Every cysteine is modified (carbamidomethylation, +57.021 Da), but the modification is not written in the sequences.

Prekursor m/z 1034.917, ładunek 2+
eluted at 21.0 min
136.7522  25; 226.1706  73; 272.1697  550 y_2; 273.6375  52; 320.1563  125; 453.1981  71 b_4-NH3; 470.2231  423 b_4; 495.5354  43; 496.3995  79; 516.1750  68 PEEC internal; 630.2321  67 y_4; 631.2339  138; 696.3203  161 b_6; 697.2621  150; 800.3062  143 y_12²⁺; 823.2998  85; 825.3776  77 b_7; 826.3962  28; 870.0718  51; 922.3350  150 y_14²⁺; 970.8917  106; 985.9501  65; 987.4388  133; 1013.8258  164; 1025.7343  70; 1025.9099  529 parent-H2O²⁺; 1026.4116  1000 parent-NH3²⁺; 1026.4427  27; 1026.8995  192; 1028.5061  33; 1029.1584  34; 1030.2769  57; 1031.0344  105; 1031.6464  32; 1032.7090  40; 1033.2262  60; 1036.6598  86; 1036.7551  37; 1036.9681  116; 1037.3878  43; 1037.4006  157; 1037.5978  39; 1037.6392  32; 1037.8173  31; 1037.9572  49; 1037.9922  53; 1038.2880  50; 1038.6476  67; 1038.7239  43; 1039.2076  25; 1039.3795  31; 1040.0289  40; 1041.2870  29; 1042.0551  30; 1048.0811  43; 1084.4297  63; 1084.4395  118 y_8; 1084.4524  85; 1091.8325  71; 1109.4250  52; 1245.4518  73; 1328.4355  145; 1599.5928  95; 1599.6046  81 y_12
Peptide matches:
1) KPEDPEECPEEVY(+79.97)DPR, probability 90%
Mods: phosphorylation on Y13
Explained intensity: 49%
Cleavages seen: 7 of 15
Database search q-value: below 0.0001
From protein: PSME3-interacting protein (PSME3IP1, Q9GZU8)

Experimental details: This one is from Homo sapiens. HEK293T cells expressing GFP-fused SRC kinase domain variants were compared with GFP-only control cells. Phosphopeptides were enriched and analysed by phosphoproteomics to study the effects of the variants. Recorded for this sample: strain: HEK293T; material: cell lysate; extract: TiO2 phosphopeptide enrichment. The digesting enzyme was trypsin.